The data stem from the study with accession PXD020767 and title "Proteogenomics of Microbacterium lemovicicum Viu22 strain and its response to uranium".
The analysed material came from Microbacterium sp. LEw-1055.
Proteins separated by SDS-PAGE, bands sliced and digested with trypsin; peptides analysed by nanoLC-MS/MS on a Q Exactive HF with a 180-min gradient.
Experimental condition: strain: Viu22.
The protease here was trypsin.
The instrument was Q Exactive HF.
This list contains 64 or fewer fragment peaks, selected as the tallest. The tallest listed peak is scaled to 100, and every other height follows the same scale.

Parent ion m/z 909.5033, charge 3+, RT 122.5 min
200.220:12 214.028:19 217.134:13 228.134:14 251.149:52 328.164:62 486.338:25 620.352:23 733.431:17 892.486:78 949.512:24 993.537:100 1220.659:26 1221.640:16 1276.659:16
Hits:
1. LHQQLITDPFTVLNLTGAYDVIVR [strong, 90%]
Modifications: none | Formula: C125H200N32O36 | Precursor error: +2.8 ppm | Matched intensity: 75% | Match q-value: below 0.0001 | Neutral mass: 2725.488 Da
Fragment ions:
ion	m/z
int LN	228.134
b2	251.149
y4	486.338
b5	620.352
b6	733.431
y8	892.486
b8	949.512
y9	993.537
y11	1220.659
b11-H2O	1276.659